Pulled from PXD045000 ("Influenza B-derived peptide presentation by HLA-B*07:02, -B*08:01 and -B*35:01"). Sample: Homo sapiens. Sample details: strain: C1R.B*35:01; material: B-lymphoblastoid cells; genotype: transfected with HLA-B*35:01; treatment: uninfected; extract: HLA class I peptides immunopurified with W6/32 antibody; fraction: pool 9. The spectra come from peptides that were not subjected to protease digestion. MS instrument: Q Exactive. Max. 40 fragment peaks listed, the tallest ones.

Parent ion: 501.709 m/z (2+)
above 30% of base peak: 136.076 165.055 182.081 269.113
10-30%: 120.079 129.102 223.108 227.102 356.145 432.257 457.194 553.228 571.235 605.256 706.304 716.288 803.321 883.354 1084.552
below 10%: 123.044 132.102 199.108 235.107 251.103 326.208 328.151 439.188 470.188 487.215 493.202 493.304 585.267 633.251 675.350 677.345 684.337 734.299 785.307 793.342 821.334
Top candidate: TPEEGGYSY
Match confidence: 99%
PTMs: none
Molecular formula: C44H59N9O18
Theoretical neutral mass: 1001.3978 Da
Backbone bonds with an ion: 6 of 8
Order not fixed by the main ion series: T1-P2
Ions assigned: 136.08 is Y immonium; 182.08 is y1; 199.11 is b2; 227.10 is internal PE; 251.10 is y2-H2O; 269.11 is y2; 328.15 is b3; 356.15 is internal PEE; 439.19 is b4-H2O; 457.19 is b4; 470.19 is internal PEEGG; 553.23 is b6-H2O; 571.24 is b6; 633.25 is internal PEEGGY; 706.30 is a7; 716.29 is b7-H2O; 734.30 is b7; 793.34 is a8; 803.32 is b8-H2O; 821.33 is b8; 883.35 is y8-H2O